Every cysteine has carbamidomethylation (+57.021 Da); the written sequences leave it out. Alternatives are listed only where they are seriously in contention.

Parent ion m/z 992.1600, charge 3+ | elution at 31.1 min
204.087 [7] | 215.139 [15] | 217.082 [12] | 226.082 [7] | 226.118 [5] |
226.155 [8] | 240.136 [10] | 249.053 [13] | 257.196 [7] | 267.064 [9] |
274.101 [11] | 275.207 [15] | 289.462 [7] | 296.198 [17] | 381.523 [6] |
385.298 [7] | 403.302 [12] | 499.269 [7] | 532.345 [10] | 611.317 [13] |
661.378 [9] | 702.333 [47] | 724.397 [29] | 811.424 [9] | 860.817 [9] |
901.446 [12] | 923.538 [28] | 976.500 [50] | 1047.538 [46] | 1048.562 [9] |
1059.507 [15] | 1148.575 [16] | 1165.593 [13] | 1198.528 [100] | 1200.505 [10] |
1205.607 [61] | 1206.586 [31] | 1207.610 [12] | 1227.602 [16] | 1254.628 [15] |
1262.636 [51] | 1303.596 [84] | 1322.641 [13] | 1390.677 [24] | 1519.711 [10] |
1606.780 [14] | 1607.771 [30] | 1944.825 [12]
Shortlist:
* LTVENSPKQEAGISEGQGTAGEEEEKKK via the M+1 peak, probable, 90%
Modifications: none
Elemental formula: C123H205N35O50
Share of listed intensity explained: 35%
Backbone bonds with an ion: 13 of 27
Species: Homo sapiens
Order not fixed by the main ion series: L1-T2, V3-Q9, E10-G12, I13-S14, G16-Q17, G21-E23
Assigned peaks: 275.21: y2 | 403.30: y3 | 532.35: y4 | 661.38: y5 | 976.50: y8 | 1047.54: y9 | 1148.58: y10 | 1205.61: y11 | 1390.68: y13 | 1519.71: y14 | 215.14: b2 | 499.27: b9(2+) | 1254.63: b12 | 257.20: y2-H2O | 296.20: b3-H2O | 274.10: internal-SEG | 611.32: internal-PKQEAG

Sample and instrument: organism=Homo sapiens. The sample: material: colon mucosa biopsy (sigmoid); clinical group: ulcerative colitis (non-inflamed tissue); method: nanoLC C18, Q Exactive Plus, positive DDA, label-free. Cleavage enzyme: trypsin. Fragmentation was carried out by HCD.